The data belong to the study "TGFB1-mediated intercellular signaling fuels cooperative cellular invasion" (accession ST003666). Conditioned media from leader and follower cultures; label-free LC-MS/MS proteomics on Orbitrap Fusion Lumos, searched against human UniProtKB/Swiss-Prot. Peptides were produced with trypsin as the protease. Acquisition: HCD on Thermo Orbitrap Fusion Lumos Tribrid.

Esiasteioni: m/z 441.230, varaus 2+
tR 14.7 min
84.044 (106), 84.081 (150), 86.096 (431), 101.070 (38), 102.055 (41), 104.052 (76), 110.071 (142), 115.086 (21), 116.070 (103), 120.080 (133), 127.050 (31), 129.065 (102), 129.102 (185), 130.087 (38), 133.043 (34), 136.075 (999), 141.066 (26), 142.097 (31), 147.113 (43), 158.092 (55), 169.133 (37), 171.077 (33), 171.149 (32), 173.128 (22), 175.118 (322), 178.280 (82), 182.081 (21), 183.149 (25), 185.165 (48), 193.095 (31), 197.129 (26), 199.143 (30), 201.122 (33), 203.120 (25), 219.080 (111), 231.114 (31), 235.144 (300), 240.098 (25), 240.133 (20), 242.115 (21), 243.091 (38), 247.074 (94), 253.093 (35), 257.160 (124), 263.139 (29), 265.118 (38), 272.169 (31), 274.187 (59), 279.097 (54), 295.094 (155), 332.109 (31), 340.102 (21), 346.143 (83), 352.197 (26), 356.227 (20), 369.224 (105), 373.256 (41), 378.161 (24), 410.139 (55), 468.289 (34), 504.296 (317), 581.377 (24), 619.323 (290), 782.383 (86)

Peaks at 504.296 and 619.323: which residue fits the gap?
Peak-to-peak difference 115.027; matches aspartate (D), residue mass 115.027.

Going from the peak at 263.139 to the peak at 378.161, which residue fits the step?
The step is 115.022; aspartate (D) has residue mass 115.027 and matches it.

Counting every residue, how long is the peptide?
7 residues long.

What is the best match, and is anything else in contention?
VYDMVVR
Reliability: firm

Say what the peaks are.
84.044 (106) [?], 84.081 (150) [?], 86.096 (431) [?], 101.070 (38) [?], 102.055 (41) [?], 104.052 (76) [imm. M], 110.071 (142) [?], 115.086 (21) [?], 116.070 (103) [?], 120.080 (133) [?], 127.050 (31) [?], 129.065 (102) [?], 129.102 (185) [?], 130.087 (38) [?], 133.043 (34) [?], 136.075 (999) [imm. Y], 141.066 (26) [?], 142.097 (31) [?], 147.113 (43) [?], 158.092 (55) [y(1)-NH3], 169.133 (37) [?], 171.077 (33) [?], 171.149 (32) [int. VV-CO], 173.128 (22) [?], 175.118 (322) [y(1)], 178.280 (82) [?], 182.081 (21) [?], 183.149 (25) [?], 185.165 (48) [?], 193.095 (31) [?], 197.129 (26) [?], 199.143 (30) [int. VV], 201.122 (33) [?], 203.120 (25) [int. MV-CO], 219.080 (111) [int. DM-CO], 231.114 (31) [int. MV], 235.144 (300) [a(2)], 240.098 (25) [?], 240.133 (20) [?], 242.115 (21) [?], 243.091 (38) [?], 247.074 (94) [int. DM], 253.093 (35) [?], 257.160 (124) [y(2)-NH3], 263.139 (29) [b(2)], 265.118 (38) [?], 272.169 (31) [?], 274.187 (59) [y(2)], 279.097 (54) [int. YD], 295.094 (155) [?], 332.109 (31) [?], 340.102 (21) [?], 346.143 (83) [int. DMV], 352.197 (26) [?], 356.227 (20) [y(3)-NH3], 369.224 (105) [?], 373.256 (41) [y(3)], 378.161 (24) [b(3)], 410.139 (55) [int. YDM], 468.289 (34) [?], 504.296 (317) [y(4)], 581.377 (24) [?], 619.323 (290) [y(5)], 782.383 (86) [y(6)]

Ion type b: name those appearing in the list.
b2 and b3.

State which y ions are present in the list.
y1, y2, y3, y4, y5 and y6.

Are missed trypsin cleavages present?
No missed cleavages.

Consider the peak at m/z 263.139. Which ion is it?
That peak, m/z 263.139, is b(2): the first 2 residues (VY), charge 1+.